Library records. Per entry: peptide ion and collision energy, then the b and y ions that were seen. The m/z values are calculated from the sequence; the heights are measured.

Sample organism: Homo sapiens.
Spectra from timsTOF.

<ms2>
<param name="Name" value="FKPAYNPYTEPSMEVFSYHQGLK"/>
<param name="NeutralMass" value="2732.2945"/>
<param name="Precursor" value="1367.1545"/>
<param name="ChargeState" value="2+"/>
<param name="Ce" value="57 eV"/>
<mz>444.26 582.34 721.37 832.43 1522.74</mz>
<abundance>100 94 33 86 14</abundance>
<ann>"b4" "y5" "b6" "y7" "y13"</ann>
</ms2>

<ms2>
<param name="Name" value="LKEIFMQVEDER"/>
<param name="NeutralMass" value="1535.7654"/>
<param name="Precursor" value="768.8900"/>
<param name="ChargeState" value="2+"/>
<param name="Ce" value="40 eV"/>
<mz>304.16 371.23 419.19 484.31 548.23 631.38 647.30 762.42 775.36 906.40 1053.47 1166.55 1233.62 1295.59</mz>
<abundance>100 89 70 51 9 44 19 66 76 75 41 55 36 9</abundance>
<ann>"y2" "b3" "y3" "b4" "y4" "b5" "y5" "b6" "y6" "y7" "y8" "y9" "b10" "y10"</ann>
</ms2>

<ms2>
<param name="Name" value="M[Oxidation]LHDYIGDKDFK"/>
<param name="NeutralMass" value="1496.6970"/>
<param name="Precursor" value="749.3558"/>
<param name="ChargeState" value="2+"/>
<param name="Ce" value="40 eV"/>
<mz>294.18 513.21 537.30 676.28 709.35 985.50</mz>
<abundance>100 92 64 69 72 66</abundance>
<ann>"y2" "b4" "y4" "b5" "y6" "y8"</ann>
</ms2>

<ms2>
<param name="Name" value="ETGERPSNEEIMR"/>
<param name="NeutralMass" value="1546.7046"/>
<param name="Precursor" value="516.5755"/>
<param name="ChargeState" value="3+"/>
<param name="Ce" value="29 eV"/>
<mz>306.16 419.24 436.20 548.29 566.28 630.80 659.31 677.33 709.84 871.39 975.46 1000.43</mz>
<abundance>37 59 31 49 59 22 52 25 100 5 21 48</abundance>
<ann>"y2" "y3" "b8^2" "y4" "y9^2" "y10^2" "y11^2" "y5" "y12^2" "b8" "y8" "b9"</ann>
</ms2>

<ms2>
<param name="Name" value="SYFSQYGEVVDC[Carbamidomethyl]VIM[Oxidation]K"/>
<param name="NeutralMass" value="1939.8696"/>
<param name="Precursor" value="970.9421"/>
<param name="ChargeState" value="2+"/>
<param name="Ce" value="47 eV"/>
<mz>398.17 407.23 485.20 613.26 666.33 776.33 781.36 880.43 962.39 979.50 1061.46 1108.54 1165.56 1328.62 1543.71</mz>
<abundance>58 100 61 79 58 64 44 26 34 31 25 48 19 41 48</abundance>
<ann>"b3" "y3" "b4" "b5" "y5" "b6" "y6" "y7" "b8" "y8" "b9" "y9" "y10" "y11" "y13"</ann>
</ms2>

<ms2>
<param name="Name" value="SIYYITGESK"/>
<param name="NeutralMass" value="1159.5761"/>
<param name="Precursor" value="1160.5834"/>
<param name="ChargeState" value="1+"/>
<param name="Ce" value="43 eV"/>
<mz>363.19 364.19 521.26 527.25 634.34 797.40 798.40 927.45 960.47</mz>
<abundance>56 44 22 55 16 100 45 24 32</abundance>
<ann>"y3" "b3" "y5" "b4" "y6" "y7" "b7" "b8" "y8"</ann>
</ms2>

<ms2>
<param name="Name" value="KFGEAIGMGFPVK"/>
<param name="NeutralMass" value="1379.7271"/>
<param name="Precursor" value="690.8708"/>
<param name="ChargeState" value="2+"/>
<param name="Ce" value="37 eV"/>
<mz>343.23 462.23 533.27 547.32 646.36 703.38 735.39 834.42 848.47 891.44 919.51 1038.51 1048.55 1105.57 1135.56 1234.63 1252.64</mz>
<abundance>48 51 39 37 100 42 43 55 13 39 19 39 18 49 55 63 14</abundance>
<ann>"y3" "b4" "b5" "y5" "b6" "b7" "y7" "b8" "y8" "b9" "y9" "b10" "y10" "y11" "b11" "b12" "y12"</ann>
</ms2>

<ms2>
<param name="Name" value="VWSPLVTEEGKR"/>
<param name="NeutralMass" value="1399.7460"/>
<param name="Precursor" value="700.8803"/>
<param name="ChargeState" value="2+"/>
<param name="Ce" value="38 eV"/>
<mz>286.15 360.24 373.19 583.32 618.32 682.39 719.37 818.44 931.52 1028.57 1115.61</mz>
<abundance>80 57 78 42 16 37 33 92 43 27 100</abundance>
<ann>"b2" "y3" "b3" "b5" "y5" "b6" "y6" "y7" "y8" "y9" "y10"</ann>
</ms2>